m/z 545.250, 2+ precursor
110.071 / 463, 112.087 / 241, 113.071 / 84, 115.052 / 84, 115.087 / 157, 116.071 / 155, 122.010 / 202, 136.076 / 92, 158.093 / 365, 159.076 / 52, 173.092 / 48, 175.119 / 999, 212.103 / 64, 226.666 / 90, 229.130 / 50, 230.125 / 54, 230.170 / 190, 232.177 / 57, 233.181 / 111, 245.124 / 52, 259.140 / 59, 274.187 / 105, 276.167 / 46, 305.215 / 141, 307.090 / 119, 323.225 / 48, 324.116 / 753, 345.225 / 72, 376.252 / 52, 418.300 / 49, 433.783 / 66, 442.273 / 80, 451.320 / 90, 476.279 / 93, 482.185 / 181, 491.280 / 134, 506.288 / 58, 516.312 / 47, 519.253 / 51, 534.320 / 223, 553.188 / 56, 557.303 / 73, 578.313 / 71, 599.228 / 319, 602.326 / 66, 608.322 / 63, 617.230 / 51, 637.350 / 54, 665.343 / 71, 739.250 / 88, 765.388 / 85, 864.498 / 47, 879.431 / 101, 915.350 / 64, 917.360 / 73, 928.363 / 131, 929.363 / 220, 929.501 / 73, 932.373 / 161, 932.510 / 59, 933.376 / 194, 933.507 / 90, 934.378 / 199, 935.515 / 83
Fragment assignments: y1+ 175.119 | y1-NH3+ 158.093 | y5+ 599.228 | immonium R-NH3 112.087 | tag ion 305.215 | b2+ 491.280 | b3+ 578.313 | b4+ 665.343 | y2-NH3+ 259.140 | a4+ 637.350 | b1+ 376.252 | y2+ 276.167
Putative peptide: (+304.21)-ADSSC(+45.99)TR (prob. 0.98)
Modifications: a TMTpro tag on the N-terminus and methylthio (MMTS) blocking on C5; Formula: C35[13C]7H73N11[15N]2O16S2; Explained intensity: 30%; Bond coverage: 6 of 6; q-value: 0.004; Termini: one end was not made by the enzyme

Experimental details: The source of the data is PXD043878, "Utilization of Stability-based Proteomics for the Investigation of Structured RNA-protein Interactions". Species sampled: Homo sapiens. Sample details: strain: LNCaP; material: nuclear lysate. The proteins had been digested by trypsin. Precursors were fragmented using HCD; instrument: Orbitrap Exploris 480.